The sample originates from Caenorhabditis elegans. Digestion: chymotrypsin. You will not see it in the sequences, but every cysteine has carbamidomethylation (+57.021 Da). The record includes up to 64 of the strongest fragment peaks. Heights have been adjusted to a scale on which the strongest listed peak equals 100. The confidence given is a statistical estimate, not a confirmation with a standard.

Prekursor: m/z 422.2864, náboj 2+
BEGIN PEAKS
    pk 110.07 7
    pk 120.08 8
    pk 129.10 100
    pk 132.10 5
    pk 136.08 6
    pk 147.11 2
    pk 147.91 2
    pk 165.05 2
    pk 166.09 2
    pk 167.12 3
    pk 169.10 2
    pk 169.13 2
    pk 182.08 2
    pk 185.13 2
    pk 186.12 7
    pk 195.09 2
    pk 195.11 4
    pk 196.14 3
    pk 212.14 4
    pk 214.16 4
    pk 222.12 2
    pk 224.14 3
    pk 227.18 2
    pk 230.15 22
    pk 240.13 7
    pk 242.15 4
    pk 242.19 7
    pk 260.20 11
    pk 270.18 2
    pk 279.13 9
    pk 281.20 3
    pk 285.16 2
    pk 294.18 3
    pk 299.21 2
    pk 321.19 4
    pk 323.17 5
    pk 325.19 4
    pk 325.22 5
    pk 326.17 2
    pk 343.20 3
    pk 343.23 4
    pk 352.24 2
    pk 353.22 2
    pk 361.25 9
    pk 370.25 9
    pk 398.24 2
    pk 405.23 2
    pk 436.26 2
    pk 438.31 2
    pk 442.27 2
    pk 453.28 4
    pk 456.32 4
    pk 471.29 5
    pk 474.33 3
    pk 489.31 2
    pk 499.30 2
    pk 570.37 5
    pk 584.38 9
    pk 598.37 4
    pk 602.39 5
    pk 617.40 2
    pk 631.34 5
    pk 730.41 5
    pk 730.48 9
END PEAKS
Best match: IAGKLTKL - tentative, 45%; alternatively KLAGLTKI - doubtful, 25%; alternatively LKQITKL - doubtful, 10%; alternatively LKAGTLLK - doubtful, 5%
Neutral mass: 842.558 Da
Marked peaks, assuming the first:
- y1, 132.10
- b2-H2O, 167.12
- b2, 185.13
- a3, 214.16
- b3-H2O, 224.14
- b3, 242.15
- y2-H2O, 242.19
- y2, 260.20
- int. GKL, 299.21
- y3-H2O, 343.23
- b4-H2O, 352.24
- b4-NH3, 353.22
- y3, 361.25
- b4, 370.25
- y4-H2O, 456.32
- y4, 474.33
- b6, 584.38
- y7, 730.48